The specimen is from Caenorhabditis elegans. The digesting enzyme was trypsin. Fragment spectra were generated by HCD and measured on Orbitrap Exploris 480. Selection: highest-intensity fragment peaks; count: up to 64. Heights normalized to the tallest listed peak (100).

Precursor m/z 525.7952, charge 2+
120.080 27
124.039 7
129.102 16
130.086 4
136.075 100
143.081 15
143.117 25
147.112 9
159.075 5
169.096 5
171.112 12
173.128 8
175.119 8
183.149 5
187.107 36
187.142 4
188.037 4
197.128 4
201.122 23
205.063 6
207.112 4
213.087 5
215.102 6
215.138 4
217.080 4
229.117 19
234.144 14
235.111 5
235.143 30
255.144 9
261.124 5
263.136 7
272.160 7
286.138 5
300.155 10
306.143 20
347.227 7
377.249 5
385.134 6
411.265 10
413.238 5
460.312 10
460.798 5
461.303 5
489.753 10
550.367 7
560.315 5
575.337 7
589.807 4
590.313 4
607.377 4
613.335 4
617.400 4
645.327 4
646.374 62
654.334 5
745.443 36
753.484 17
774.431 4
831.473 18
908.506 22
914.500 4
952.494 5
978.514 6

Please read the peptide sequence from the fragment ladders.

Precursor m/z 525.7952 at 2+ works out to 1049.576 Da neutral mass.

Here is the y series, read from the C-terminus and starting from water plus a proton (19.018):
y1 147.112: +128.094 = K
y2 234.144: +87.032 = S
y3 347.227: +113.083 = L/I
y4 460.312: +113.085 = L/I
y5 575.337: +115.025 = D
y6 646.374: +71.037 = A
y7 745.443: +99.069 = V
y8 908.506: +163.063 = Y
Whole peptide (MH+) minus the last y ion: 142.08 = maybe A + A

The b-ion series, read from the N-terminus, with a start of 1.007 (one proton):
b2 143.081: +142.074 = maybe A + A
b3 306.143: +163.062 = Y

From these steps alone: <142.074>YVADLLSK. Each L may be isoleucine.

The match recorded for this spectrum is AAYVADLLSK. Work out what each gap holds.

AA weighs 142.074, for the gap of 142.074.
Total: 1049.576 Da calculated, 1049.576 Da from the precursor.

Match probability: 99%
Peak annotations:
129.10,y1-H2O
130.09,y1-NH3
136.08,immonium Y
143.08,b2
143.12,VA-CO internal
147.11,y1
171.11,VA internal
173.13,LS-CO internal
201.12,LS internal
229.12,DL internal
234.14,y2
235.14,YV-CO internal
263.14,YV internal
286.14,VAD internal
300.16,ADL internal
306.14,b3
347.23,y3
413.24,ADLL internal
460.31,y4
575.34,y5
646.37,y6
745.44,y7
908.51,y8